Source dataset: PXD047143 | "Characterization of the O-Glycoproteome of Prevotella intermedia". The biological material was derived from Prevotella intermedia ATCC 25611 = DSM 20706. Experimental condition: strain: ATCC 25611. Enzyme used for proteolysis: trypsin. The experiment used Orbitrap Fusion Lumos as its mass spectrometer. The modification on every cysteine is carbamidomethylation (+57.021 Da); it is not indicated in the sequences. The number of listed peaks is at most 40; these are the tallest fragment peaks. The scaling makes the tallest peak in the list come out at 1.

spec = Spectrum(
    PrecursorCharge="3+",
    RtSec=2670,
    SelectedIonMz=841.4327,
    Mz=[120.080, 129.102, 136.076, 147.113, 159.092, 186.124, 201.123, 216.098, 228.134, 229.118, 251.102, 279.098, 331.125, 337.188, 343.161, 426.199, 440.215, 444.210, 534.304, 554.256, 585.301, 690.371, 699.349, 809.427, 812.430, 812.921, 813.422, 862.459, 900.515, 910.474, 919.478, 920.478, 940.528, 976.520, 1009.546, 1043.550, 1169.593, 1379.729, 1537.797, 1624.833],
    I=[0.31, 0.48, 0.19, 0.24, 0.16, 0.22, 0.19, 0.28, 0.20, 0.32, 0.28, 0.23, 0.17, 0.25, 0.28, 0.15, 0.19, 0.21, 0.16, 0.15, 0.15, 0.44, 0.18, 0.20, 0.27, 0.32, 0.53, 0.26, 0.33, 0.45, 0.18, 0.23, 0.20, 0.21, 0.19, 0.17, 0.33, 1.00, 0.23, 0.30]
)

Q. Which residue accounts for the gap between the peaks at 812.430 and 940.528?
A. Spacing 128.098 -> lysine (K), residue mass 128.095.

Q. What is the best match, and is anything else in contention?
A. LDNTQLNVSGTPLNDKLNTFW(+3.99)K
Confidence in the match: 90%

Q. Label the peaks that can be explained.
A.
120.08 → imm. F
129.10 → y(1)-H2O
147.11 → y(1)
159.09 → imm. W
201.12 → a(2)
216.10 → int(NT)
228.13 → int(LN)
229.12 → b(2)
331.13 → int(DNT)
337.19 → y(2)
343.16 → b(3)
426.20 → b(4)-H2O
440.22 → int(PLND)
444.21 → b(4)
554.26 → b(5)-H2O
585.30 → y(4)
690.37 → y(11)++
699.35 → y(5)
812.43 → y(6)
812.92 → y(14)++
813.42 → y(14)++ isotope
862.46 → y(15)++
910.47 → y(16)-H2O++
919.48 → y(16)++
940.53 → y(7)
1169.59 → y(9)
1379.73 → y(11)
1537.80 → y(13)
1624.83 → y(14)

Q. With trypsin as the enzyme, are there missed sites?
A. It contains 1, located after K16.